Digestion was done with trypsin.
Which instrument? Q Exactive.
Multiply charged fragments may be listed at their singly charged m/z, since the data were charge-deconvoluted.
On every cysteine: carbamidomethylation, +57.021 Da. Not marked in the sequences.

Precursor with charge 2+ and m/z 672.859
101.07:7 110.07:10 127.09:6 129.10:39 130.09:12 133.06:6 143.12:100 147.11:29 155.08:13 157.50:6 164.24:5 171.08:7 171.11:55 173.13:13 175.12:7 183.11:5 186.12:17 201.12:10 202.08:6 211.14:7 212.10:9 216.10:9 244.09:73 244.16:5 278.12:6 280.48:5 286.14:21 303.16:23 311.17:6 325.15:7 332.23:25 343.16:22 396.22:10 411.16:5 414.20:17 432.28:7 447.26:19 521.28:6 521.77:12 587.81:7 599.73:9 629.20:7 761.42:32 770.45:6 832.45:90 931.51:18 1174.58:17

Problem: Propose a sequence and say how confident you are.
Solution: AVDQVASNIDGKK
Estimated confidence: 99%

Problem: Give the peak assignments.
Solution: imm. Q (101.07) | y1-H2O (129.10) | y1-NH3 (130.09) | a2 (143.12) | y1 (147.11) | b2 (171.11) | internal GK (186.12) | internal SN (202.08) | internal DQ-CO (216.10) | internal DQ (244.09) | b3 (286.14) | y3 (332.23) | internal VDQ (343.16) | b4 (414.20) | y4 (447.26) | y10-H2O²⁺ (521.28) | y10-NH3²⁺ (521.77) | y11²⁺ (587.81) | y7 (761.42) | y8 (832.45) | y9 (931.51)

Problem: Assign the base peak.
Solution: The peak at m/z 143.12 comes from a2, that is, the first 2 residues (AV), charge 1+, minus CO.

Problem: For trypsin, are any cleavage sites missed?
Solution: Yes, 1; the enzyme did not cut after K12.